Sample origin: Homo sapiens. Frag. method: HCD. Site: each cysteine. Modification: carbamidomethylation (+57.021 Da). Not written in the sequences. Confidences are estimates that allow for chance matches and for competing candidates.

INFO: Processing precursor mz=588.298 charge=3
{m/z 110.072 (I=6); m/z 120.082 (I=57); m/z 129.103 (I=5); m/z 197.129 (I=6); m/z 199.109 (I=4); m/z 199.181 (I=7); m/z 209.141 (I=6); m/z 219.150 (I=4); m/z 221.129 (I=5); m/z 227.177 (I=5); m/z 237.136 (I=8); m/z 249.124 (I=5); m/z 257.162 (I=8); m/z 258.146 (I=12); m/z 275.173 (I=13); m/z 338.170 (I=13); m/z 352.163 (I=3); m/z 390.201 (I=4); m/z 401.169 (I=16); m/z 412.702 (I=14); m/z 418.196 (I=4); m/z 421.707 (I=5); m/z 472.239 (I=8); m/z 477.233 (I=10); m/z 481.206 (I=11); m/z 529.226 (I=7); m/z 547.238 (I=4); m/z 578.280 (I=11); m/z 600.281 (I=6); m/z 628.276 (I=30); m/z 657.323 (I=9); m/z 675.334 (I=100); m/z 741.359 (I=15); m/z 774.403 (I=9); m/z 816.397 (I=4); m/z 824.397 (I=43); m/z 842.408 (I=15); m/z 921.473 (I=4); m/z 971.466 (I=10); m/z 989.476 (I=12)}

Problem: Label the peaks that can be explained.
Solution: 275.173 y2, 390.201 y3, 477.233 y4, 578.280 y5, 675.334 y6, 338.170 y6++, 774.403 y7, 921.473 y8, 237.136 b2, 352.163 b3, 481.206 b4, 628.276 b5, 741.359 b6, 842.408 b7, 421.707 b7++, 989.476 b8, 129.103 y1-H2O, 257.162 y2-H2O, 258.146 y2-NH3, 657.323 y6-H2O, 824.397 b7-H2O, 412.702 b7-H2O++, 971.466 b8-H2O, 209.141 a2, 600.281 a5, 197.129 int. VP, 199.109 int. PT, 221.129 int. TF-CO, 249.124 int. TF, 401.169 int. PTSD, 529.226 int. PTSDQ, 110.072 imm. H, 120.082 imm. F

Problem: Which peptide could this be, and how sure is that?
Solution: HVDEFLTFVPTSDQK, probability 99%

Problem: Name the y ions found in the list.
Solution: y2, y3, y4, y5, y6, y7 and y8.

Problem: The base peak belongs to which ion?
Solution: The ion at m/z 675.334 is y6, corresponding to the last 6 residues (PTSDQK), charge 1+.

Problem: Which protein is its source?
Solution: Protein-arginine deiminase type-1 (PADI1, Q9ULC6), residues 472 to 486.